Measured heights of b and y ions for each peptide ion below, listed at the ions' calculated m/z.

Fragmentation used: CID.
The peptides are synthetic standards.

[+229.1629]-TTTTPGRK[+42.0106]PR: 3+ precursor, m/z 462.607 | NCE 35
{175.119, 12} y1
{221.642, 2} y3++
{272.172, 11} y2
{299.693, 3} y4++
{328.204, 3} y5++
{331.218, 6} b1
{376.730, 52} y6++
{427.254, 17} y7++
{432.266, 29} b2
{442.277, 100} y3
{472.772, 14} b7++
{477.778, 5} y8++
{528.301, 10} y9++
{533.313, 19} b3
{557.825, 13} b8++
{598.378, 8} y4
{606.351, 23} b9++
{634.361, 20} b4
{655.400, 3} y5
{752.453, 4} y6
{788.435, 1} b6

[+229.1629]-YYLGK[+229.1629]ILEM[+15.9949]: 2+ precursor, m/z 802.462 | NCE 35
{393.234, 11} b1
{542.334, 11} b5++
{556.297, 22} b2
{598.876, 33} b6++
{655.418, 44} b7++
{669.381, 11} b3
{719.939, 100} b8++
{935.543, 11} y6

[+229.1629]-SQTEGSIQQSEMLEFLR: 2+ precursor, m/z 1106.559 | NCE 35
{317.202, 4} b1
{435.271, 21} y3
{445.261, 25} b2
{512.760, 2} y8++
{546.308, 28} b3
{564.314, 17} y4
{576.790, 4} y9++
{640.819, 4} y10++
{675.351, 66} b4
{677.398, 40} y5
{732.373, 25} b5
{740.877, 4} y12++
{769.388, 4} y13++
{808.439, 55} y6
{819.405, 64} b6
{833.909, 6} y14++
{884.433, 2} y15++
{932.489, 47} b7
{937.481, 19} y7
{948.462, 6} y16++
{1024.513, 49} y8
{1060.547, 58} b8
{1152.572, 25} y9
{1188.606, 40} b9
{1275.638, 11} b10
{1280.630, 43} y10
{1393.714, 30} y11
{1404.680, 32} b11
{1480.746, 17} y12
{1535.721, 19} b12
{1537.768, 100} y13
{1648.805, 17} b13
{1666.811, 19} y14
{1767.858, 15} y15
{1777.848, 17} b14
{1895.917, 4} y16
{1924.916, 8} b15

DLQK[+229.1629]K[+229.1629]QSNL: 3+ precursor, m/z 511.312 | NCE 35
{229.118, 9} b2
{246.145, 13} y2
{333.177, 16} y3
{357.177, 5} b3
{357.721, 17} b4++
{409.750, 4} y5++
{461.235, 51} y4
{536.350, 100} b5++
{588.379, 19} y6++
{600.379, 78} b6++
{643.895, 72} b7++
{652.409, 23} y7++
{700.917, 11} b8++
{708.951, 1} y8++
{714.435, 4} b4
{818.493, 9} y5

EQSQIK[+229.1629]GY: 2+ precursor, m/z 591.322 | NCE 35
{182.081, 5} y1
{239.103, 8} y2
{258.108, 4} b2
{345.140, 3} b3
{355.226, 1} y4++
{419.255, 4} y5++
{462.771, 53} y6++
{472.274, 14} b6++
{473.199, 8} b4
{500.785, 100} b7++
{526.801, 4} y7++
{596.361, 36} y3
{709.445, 22} y4
{837.503, 3} y5
{924.535, 14} y6
{1000.562, 6} b7

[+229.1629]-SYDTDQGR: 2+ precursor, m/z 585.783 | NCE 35
{175.119, 4} y1
{360.199, 87} y3
{480.266, 10} b2
{576.274, 83} y5
{595.292, 56} b3
{691.301, 3} y6
{696.340, 4} b4
{811.367, 100} b5
{939.426, 3} b6
{996.447, 3} b7

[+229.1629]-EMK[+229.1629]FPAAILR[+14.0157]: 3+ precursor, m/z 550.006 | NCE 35
{189.135, 16} y1
{302.219, 5} y2
{359.213, 8} b1
{415.303, 10} y3
{424.259, 19} b3++
{486.340, 14} y4
{490.253, 6} b2
{497.793, 57} b4++
{557.377, 4} y5
{579.882, 9} y8++
{581.838, 27} b6++
{617.357, 100} b7++
{645.402, 38} y9++
{654.430, 34} y6
{673.899, 81} b8++
{730.441, 60} b9++
{801.498, 8} y7
{847.511, 2} b3
{994.580, 2} b4

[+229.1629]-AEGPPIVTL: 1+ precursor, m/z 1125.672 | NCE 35
{430.250, 19} b2
{487.271, 14} b3
{542.355, 1} y5
{584.324, 8} b4
{639.408, 19} y6
{681.377, 4} b5
{696.429, 3} y7
{794.461, 69} b6
{825.472, 3} y8
{893.529, 100} b7
{994.577, 49} b8